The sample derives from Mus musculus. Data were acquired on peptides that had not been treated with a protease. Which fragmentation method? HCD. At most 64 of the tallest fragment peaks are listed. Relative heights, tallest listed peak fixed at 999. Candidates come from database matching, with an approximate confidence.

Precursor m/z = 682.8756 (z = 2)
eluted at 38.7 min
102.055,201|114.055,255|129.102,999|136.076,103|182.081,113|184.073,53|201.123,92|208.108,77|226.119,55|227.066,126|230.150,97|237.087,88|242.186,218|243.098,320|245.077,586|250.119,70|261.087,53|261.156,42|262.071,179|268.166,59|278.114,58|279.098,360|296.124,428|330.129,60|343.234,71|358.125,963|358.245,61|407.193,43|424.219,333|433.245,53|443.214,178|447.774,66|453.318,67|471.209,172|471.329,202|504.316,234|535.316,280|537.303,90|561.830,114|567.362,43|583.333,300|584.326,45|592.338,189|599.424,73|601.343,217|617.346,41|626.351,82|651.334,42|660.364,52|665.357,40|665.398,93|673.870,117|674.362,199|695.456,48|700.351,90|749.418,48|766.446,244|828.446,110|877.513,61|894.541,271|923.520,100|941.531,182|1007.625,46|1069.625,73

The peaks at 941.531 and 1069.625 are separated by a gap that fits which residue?
That is a gap of 128.094, so it matches lysine (K) (residue mass 128.095).

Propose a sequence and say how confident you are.
(ac)-AEDIKTKIKNY
Assignment confidence: high, 99%

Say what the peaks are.
y1	182.08
y2	296.12
y3	424.22
y4	537.30
y5	665.40
y6	766.45
y7	894.54
y7²⁺	447.77
y8	1007.63
y8²⁺	504.32
y9²⁺	561.83
y10²⁺	626.35
b1	114.06
b2	243.10
b3	358.13
b4	471.21
b6	700.35
b7	828.45
b8	941.53
b9	1069.63
b9²⁺	535.32
b10²⁺	592.34
y2-H2O	278.11
y2-NH3	279.10
y3-NH3	407.19
y6-NH3	749.42
y7-NH3	877.51
y10-H2O²⁺	617.35
b8-H2O	923.52
b10-H2O²⁺	583.33
a3	330.13
a4	443.21
precursor-H2O²⁺	673.87
precursor-NH3²⁺	674.36
int. ED-H2O	227.07
int. KT	230.15
int. IK	242.19
int. ED	245.08
int. IKT	343.23
int. KTK	358.25
int. IKTK	471.33
imm. E	102.06
imm. Y	136.08

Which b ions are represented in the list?
b1, b2, b3, b4, b6, b7, b8, b9 and b10.

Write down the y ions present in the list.
y1, y2, y3, y4, y5, y6, y7, y8, y9 and y10.

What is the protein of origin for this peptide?
Cytochrome c oxidase subunit 6B1 (Cox6b1, P56391), residues 2 to 12.

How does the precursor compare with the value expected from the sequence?
With a calculated m/z of 682.8746, the error comes to +1.4 ppm.